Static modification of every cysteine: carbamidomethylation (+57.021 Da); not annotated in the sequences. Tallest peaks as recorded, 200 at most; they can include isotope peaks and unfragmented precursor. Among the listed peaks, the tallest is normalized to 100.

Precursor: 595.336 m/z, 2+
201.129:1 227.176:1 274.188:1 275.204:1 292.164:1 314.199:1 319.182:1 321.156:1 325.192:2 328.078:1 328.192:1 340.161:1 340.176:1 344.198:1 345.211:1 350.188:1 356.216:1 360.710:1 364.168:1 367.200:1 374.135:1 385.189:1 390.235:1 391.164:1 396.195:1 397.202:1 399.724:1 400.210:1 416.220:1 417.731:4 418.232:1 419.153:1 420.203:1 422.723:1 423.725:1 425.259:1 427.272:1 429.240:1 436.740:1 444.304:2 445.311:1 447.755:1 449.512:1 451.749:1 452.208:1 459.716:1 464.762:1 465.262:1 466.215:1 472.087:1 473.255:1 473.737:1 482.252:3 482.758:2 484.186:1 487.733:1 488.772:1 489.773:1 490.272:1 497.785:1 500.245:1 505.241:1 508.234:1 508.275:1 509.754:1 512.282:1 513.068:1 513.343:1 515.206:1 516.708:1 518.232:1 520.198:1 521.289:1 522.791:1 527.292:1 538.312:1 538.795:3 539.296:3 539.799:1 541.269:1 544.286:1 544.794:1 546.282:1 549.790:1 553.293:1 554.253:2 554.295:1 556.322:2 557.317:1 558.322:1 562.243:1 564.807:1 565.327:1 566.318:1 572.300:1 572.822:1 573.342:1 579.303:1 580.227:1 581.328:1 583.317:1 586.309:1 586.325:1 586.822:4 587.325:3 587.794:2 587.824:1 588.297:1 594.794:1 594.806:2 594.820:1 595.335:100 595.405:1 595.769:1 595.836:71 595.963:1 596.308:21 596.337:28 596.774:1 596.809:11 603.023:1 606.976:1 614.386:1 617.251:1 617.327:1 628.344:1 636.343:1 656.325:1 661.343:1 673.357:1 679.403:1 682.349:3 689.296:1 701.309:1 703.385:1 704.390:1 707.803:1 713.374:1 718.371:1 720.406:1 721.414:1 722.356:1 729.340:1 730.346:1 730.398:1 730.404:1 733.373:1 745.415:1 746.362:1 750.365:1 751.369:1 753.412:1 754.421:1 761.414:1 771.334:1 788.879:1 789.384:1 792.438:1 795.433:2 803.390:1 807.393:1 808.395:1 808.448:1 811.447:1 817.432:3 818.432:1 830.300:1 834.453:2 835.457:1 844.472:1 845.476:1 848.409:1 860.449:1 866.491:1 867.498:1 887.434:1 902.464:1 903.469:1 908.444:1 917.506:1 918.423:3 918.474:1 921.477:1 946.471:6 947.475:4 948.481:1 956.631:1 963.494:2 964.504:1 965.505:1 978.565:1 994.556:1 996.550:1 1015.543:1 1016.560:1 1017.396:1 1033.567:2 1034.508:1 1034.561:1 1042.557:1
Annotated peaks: 444.304 -> y3 +IRR, 573.342 -> y4 +E, 720.406 -> y5 +F, 360.710 -> y5++, 834.453 -> y6 +N, 417.731 -> y6++, 963.494 -> y7 +E, 482.252 -> y7++, 538.795 -> y8++ +I, 227.176 -> b2 +LI, 356.216 -> b3 +E, 617.327 -> b5 +NF, 746.362 -> b6 +E, 1015.543 -> b8 +IR, 508.275 -> b8++, 427.272 -> y3-NH3, 556.322 -> y4-NH3, 703.385 -> y5-NH3, 817.432 -> y6-NH3, 946.471 -> y7-NH3, 473.737 -> y7-NH3++, 729.340 -> b6-NH3, 718.371 -> a6, 586.325 -> precursor-H2O++, 586.822 -> precursor-NH3++, 595.335 -> precursor++, 520.198 -> internal-ENFE, 418.232 -> y6++ 13C, 445.311 -> y3 13C, 482.758 -> y7++ 13C, 539.296 -> y8++ 13C, 539.799 -> y8++ 13C2, 587.325 -> precursor-NH3++ 13C, 587.824 -> precursor-NH3++ 13C2, 595.836 -> precursor++ 13C, 596.337 -> precursor++ 13C2, 721.414 -> y5 13C, 730.346 -> b6-NH3 13C, 818.432 -> y6-NH3 13C, 835.457 -> y6 13C, 947.475 -> y7-NH3 13C, 948.481 -> y7-NH3 13C2, 964.504 -> y7 13C, 965.505 -> y7 13C2
Interpretation: LIENFEIRR
Confidence in the match: 0.99
Molecular formula: C53H88N16O15
Theoretical neutral mass: 1188.6615 Da
Share of listed intensity explained: 67%
Bonds covered: 7 of 8
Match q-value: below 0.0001
Residues the ladder does not order: I7-R8

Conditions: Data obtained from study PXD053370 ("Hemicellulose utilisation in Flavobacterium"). Source organism: Flavobacterium sp. F52. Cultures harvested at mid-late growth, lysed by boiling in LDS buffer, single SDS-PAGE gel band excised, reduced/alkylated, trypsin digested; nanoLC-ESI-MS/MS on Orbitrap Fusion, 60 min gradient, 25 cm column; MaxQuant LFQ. The enzyme used for digestion was trypsin. Recorded on Orbitrap Fusion.